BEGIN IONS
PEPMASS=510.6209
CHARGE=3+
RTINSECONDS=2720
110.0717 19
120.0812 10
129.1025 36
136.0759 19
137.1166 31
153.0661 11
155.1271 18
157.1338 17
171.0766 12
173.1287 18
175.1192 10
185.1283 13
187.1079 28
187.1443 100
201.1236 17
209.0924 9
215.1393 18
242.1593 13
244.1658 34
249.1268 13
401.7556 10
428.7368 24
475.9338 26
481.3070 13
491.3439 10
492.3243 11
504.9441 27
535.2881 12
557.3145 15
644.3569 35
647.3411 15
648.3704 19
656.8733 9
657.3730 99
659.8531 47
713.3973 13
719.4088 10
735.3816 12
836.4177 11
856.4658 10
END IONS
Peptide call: NKDRPSIAIYQPK
Certainty: 90%
Modifications: none | Elemental formula: C68H112N20O20 | Monoisotopic mass: 1528.8362 Da | Error: +3.1 ppm | Matched intensity: 25% | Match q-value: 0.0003 | Observed mass: 1528.841 Da
What each peak is:
* 129.1025 = y1-H2O
* 136.0759 = imm Y
* 171.0766 = b3-NH3++
* 244.1658 = y2
* 249.1268 = b4-NH3++
* 504.9441 = prec-NH3+++
* 535.2881 = y4
* 644.3569 = y11++
* 648.3704 = y5
* 719.4088 = y6

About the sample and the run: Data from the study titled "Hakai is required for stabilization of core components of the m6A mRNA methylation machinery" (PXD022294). Source organism: Drosophila melanogaster. Recorded for this sample: strain: S2R+; material: cells; silac mix: Hakai knockdown (heavy) vs lacZ control knockdown (light), forward. Protease used: trypsin. Fragment spectra were generated by HCD and measured on Q Exactive Plus.